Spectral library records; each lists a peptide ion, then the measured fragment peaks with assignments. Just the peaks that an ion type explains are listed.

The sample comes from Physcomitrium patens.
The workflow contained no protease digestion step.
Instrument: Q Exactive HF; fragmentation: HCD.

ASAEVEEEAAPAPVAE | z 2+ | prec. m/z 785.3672
148.060 19 y1
219.098 47 y2
268.166 25 int(APV)
359.157 13 b4
365.219 18 int(PAPV)
397.209 16 y4-H2O
415.219 100 y4
436.256 18 int(PAPVA)
440.215 8 b5-H2O
458.226 11 b5
569.258 9 b6-H2O
583.310 65 y6
587.267 10 b6
654.347 27 y7
716.311 9 b7
827.343 9 b8-H2O
845.353 18 b8
898.380 16 b9-H2O
916.391 38 b9
969.419 21 b10-H2O
987.427 58 b10
1155.517 33 b12
Probability correct: 99%